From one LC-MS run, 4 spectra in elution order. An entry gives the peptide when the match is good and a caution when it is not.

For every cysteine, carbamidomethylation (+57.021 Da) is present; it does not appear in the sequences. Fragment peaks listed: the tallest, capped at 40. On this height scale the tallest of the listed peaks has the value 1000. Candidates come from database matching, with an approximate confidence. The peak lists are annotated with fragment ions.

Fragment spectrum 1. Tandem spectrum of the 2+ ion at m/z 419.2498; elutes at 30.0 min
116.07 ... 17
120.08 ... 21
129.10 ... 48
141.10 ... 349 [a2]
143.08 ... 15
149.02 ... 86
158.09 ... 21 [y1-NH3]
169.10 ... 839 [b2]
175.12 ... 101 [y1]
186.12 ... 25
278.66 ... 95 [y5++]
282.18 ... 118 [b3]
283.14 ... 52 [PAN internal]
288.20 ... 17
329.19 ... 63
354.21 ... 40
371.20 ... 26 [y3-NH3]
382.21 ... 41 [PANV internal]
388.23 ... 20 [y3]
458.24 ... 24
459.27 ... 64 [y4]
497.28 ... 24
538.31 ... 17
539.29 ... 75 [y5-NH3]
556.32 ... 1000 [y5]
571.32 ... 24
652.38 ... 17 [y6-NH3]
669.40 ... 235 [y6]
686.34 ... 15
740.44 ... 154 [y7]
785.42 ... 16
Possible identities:
1. PALPANVR (99%)
Modifications: none
Elemental formula: C37H64N12O10
Calculated mass: 836.4868 Da
Protein match: A-kinase anchor protein 11 (AKAP11, Q9UKA4)
Species: Homo sapiens
Order not shown by the fragments: N6-V7

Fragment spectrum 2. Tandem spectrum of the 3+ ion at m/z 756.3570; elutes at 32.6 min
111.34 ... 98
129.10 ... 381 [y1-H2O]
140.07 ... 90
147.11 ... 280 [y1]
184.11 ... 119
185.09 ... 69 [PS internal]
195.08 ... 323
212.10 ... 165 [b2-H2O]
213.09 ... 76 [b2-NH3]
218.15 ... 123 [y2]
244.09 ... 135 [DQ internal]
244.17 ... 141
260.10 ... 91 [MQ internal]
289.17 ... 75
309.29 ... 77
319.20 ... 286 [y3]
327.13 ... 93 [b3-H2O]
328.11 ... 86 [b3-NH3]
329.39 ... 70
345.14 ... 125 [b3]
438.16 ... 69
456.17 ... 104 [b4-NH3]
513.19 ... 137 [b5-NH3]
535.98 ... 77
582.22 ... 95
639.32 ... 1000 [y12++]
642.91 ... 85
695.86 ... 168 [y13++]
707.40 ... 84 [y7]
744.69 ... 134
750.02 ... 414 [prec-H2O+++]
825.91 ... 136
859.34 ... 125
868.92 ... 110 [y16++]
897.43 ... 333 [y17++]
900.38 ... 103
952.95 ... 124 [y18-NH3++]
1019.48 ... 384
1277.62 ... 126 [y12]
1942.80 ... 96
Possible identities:
1. QTDQGSMQIPSRDDSTSLTAK with an M+1 precursor (85%)
Modifications: none
Elemental formula: C90H152N28O38S
Calculated mass: 2265.0543 Da
Protein match: Myomegalin (PDE4DIP, Q5VU43)
Species: Homo sapiens
Order not shown by the fragments: Q1-D3, S6-Q8, P10-D14, S15-L18

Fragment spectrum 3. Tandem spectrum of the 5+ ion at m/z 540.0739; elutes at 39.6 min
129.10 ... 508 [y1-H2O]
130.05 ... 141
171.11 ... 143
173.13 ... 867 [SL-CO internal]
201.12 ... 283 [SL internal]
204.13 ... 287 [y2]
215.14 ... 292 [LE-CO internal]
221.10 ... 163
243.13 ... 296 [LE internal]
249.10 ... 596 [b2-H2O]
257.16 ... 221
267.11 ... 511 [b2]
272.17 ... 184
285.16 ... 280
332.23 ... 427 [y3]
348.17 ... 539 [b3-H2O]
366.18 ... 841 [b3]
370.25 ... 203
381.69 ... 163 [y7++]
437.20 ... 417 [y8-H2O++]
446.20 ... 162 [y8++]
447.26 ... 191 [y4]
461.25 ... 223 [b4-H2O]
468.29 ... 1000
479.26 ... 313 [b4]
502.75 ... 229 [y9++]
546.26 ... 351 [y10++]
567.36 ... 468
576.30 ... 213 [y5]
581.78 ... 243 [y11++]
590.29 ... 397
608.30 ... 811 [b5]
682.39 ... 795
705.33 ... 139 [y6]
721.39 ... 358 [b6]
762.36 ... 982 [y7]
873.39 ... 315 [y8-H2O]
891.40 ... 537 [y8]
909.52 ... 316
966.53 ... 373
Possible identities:
1. EHVLELENSKGPSLASLEGEEDKGK with an M+1 precursor (75%)
2. EHVLELEN(deam)SKGPSLASLEGEEDKGK (10%)
Deamidation and a 13C precursor both add about 1 Da.
Protein match: A-kinase anchor protein 1, mitochondrial (AKAP1, Q92667)
Species: Homo sapiens

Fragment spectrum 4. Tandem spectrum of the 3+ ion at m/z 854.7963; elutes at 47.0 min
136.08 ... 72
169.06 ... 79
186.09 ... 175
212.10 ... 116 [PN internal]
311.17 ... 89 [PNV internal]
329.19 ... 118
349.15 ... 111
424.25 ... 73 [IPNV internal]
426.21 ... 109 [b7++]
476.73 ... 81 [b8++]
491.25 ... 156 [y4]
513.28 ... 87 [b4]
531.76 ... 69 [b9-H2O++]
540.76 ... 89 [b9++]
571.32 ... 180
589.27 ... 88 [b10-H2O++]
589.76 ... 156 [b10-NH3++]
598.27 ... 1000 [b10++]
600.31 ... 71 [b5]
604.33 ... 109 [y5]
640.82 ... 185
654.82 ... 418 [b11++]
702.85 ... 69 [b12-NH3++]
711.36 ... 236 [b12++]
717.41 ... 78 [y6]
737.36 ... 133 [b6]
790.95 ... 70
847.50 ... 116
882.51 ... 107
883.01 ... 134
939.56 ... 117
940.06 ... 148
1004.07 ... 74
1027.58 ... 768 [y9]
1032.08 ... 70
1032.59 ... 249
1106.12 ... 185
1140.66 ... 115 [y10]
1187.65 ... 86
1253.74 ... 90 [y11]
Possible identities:
1. RENISHNTQDILIPNVLLSQEK with an M+1 precursor (90%)
Modifications: none
Elemental formula: C110H185N33O37
Calculated mass: 2560.3609 Da
Protein match: A-kinase anchor protein 13 (AKAP13, Q12802)
Species: Homo sapiens
Order not shown by the fragments: R1-I4, P14-V16, S19-K22

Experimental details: This one is from Homo sapiens. Protease for the digest: trypsin. Precursors were fragmented using HCD.